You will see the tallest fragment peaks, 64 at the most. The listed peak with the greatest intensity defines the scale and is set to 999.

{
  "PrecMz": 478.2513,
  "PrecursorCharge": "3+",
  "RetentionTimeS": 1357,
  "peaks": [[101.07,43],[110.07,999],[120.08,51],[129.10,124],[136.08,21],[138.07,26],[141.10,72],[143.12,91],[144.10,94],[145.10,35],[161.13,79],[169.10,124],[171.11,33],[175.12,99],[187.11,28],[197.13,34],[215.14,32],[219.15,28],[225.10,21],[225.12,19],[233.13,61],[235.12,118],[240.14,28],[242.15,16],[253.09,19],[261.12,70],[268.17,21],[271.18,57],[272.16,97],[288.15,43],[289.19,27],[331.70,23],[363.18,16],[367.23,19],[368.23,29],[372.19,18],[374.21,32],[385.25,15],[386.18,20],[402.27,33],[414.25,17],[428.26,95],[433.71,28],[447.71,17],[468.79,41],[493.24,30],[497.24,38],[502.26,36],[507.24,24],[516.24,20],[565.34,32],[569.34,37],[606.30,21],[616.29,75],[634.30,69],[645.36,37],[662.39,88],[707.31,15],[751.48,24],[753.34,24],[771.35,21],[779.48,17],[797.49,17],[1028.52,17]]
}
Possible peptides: no peptide assigned
Neutral mass: 1431.732 Da

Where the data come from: Organisms in this study: Candidatus Kuenenia stuttgartensis and Candidatus Brocadia sapporoensis. The sample: material: enrichment culture biomass. The enzyme used for digestion was trypsin. Fragmentation by HCD; spectra measured on Q Exactive.